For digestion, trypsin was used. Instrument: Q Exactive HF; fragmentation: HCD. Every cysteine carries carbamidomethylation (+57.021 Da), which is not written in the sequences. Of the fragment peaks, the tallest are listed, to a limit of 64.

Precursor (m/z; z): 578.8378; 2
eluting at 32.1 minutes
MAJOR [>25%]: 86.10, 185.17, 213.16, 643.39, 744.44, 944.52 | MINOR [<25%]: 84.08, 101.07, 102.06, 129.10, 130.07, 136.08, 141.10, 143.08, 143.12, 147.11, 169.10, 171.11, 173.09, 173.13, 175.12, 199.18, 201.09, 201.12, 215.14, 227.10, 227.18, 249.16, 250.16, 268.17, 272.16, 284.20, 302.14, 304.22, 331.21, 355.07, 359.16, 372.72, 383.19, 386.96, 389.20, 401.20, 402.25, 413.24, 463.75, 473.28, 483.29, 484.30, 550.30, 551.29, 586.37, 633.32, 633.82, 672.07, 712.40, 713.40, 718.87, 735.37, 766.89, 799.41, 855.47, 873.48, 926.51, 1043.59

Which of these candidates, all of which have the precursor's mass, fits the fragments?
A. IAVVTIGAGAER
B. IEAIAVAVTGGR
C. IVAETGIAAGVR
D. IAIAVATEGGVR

Choose C, IVAETGIAAGVR.

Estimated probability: 99%
Assignments: {"imm. L/I": 86.10, "imm. E": 102.06, "int. AA": 143.08, "int. VA-CO": 143.12, "int. VA": 171.11, "int. AE-CO": 173.09, "y1": 175.12, "a2": 185.17, "int. AE": 201.09, "b2": 213.16, "int. TGI": 272.16, "b3": 284.20, "int. AET": 302.14, "y3": 331.21, "int. AETG": 359.16, "y8²⁺": 372.72, "int. VAET": 401.20, "y4": 402.25, "b4": 413.24, "y10-H2O²⁺": 463.75, "y5": 473.28, "y6": 586.37, "y7": 643.39, "y8": 744.44, "y9-H2O": 855.47, "y9": 873.48, "y10-H2O": 926.51, "y10": 944.52, "y11": 1043.59}